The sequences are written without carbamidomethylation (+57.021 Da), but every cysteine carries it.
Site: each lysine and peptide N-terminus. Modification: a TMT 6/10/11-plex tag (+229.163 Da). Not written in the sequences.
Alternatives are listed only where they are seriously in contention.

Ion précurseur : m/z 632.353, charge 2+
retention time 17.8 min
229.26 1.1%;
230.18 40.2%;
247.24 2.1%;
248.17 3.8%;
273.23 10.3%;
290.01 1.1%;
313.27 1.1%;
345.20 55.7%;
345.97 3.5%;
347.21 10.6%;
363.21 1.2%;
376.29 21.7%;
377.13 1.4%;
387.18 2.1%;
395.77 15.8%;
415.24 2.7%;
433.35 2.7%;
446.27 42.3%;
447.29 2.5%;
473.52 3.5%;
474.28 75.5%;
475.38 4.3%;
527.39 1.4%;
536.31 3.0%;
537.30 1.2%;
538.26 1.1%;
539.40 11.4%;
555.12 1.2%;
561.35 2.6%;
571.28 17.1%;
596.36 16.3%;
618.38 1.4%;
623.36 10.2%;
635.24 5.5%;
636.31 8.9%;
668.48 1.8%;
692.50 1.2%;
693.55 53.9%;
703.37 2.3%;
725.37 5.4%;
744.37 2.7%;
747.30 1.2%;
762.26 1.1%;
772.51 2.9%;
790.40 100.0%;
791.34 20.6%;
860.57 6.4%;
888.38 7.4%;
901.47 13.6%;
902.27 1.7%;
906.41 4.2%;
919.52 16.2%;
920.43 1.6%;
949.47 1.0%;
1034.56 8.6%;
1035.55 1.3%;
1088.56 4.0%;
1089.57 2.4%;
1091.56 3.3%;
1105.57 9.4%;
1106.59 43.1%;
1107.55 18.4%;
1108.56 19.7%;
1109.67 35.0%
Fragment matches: y1 = 376.29, y2 = 539.40, y3 = 596.36, y4 = 693.55, y4^2 = 347.21, y5 = 790.40, y5^2 = 395.77, y6 = 919.52, b1 = 345.20, b2 = 474.28, b3 = 571.28, b5 = 725.37, b6 = 888.38, y5-H2O = 772.51, y6-H2O = 901.47, a2 = 446.27, p-H2O^2 = 623.36, y1+i = 377.13, b2+i = 475.38, y5+i = 791.34, y6+i = 920.43
Possible sequences: {"DEPPGYK": 0.99}
Molecular formula: C52[13C]8H92N10[15N]2O17; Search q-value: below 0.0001; Source protein: Sucrase-isomaltase, intestinal (Mgam, A0A571BF69); Stretches of unproven order: none

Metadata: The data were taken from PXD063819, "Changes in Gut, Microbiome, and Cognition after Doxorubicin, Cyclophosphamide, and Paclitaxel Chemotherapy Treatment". The biological material was derived from Mus musculus. Proteins were digested with trypsin. Measurements were performed with Orbitrap Eclipse as the instrument. MS2 resolution: low (0.5 m/z tolerance).